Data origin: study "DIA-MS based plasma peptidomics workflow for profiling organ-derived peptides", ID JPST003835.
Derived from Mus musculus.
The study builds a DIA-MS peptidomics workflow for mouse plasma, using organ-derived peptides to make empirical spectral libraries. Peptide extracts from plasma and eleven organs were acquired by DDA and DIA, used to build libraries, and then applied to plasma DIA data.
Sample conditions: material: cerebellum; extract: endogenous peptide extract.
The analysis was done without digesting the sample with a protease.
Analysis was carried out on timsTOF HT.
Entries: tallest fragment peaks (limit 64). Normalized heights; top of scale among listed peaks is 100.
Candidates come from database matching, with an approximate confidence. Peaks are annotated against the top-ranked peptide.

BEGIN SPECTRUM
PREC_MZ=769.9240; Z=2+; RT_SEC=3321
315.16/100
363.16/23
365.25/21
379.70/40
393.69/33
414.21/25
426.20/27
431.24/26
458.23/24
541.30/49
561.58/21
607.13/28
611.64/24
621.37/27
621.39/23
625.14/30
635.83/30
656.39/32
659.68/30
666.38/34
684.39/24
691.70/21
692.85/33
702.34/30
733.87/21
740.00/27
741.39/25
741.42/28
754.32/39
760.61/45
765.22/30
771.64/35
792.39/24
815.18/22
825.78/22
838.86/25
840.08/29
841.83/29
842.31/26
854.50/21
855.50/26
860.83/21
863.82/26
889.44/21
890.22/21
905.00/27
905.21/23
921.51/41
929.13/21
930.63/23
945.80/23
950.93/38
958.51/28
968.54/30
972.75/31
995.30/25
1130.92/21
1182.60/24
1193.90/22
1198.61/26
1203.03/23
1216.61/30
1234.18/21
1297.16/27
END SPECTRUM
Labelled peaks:
m/z 315.16: y3
m/z 426.20: y4-H2O
m/z 458.23: b5
m/z 666.38: b7-H2O
m/z 684.39: b7
m/z 741.42: b8
m/z 854.50: b9
m/z 968.54: y9
Hits:
#1 GIAESLLGLLQEPQA, probability 0.90
Mods: none; Chemical formula: C68H115N17O23; Monoisotopic mass: 1537.8352 Da; Share of listed intensity explained: 16%; Bonds covered: 6 of 14; Protein's organism: Mus musculus; Residues the ladder does not order: G1-S5, L10-E12, P13-A15